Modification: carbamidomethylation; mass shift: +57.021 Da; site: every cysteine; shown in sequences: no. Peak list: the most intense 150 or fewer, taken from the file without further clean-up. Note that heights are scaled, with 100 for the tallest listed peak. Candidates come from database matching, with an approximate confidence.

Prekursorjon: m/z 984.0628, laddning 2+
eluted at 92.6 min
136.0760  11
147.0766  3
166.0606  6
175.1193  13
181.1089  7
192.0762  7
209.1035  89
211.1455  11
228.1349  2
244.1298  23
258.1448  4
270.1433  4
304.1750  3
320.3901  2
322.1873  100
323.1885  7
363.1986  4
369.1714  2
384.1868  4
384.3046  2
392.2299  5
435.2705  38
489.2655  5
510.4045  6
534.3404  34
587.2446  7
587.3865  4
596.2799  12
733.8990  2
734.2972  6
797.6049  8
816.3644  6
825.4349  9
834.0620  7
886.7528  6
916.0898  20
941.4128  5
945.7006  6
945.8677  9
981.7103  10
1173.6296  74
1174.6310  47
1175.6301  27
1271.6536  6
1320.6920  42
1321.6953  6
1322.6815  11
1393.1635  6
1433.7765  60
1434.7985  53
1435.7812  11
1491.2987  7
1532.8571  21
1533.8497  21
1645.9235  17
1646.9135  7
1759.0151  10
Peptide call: AHLLVLFPSLCEIVLSR
Confidence: 0.99
Mods: only the fixed ones | Theoretical neutral mass: 1966.1074 Da | Explained intensity: 68% | Bonds covered: 8 of 16 | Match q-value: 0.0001 | Measured neutral mass: 1966.111 Da
Ions assigned: b3+ 322.19; b2+ 209.10; y10+ 1173.63; y12+ 1433.78; y10+ iso1 1174.63; y11+ 1320.69; b4+ 435.27; b5+ 534.34; y10+ iso2 1175.63; y13+ 1532.86; y13+ iso1 1533.85; y14+ 1645.92; y1+ 175.12; y15+ 1759.02; y14+ iso1 1646.91; b3+ iso1 323.19; PSLCE internal 587.24; a2+ 181.11; y11+ iso1 1321.70; y5+ 587.39; b3-H2O+ 304.18

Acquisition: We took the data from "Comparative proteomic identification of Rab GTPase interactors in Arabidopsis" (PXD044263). The biological material was derived from Arabidopsis thaliana. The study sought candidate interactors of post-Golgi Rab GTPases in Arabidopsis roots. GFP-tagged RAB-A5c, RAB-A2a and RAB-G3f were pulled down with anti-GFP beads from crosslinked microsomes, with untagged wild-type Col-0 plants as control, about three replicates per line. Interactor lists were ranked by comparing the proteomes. Sample details: strain: Col-0; material: roots; treatment: naphthyl acetic acid; dose: 5 µM; time: 3 days after treatment (17 days growth); medium: 0.3x Murashige and Skoog, 1% sucrose, liquid; extract: anti-GFP co-immunoprecipitation of crosslinked microsomes. Protein cleavage by trypsin. Instrument of acquisition: Q Exactive.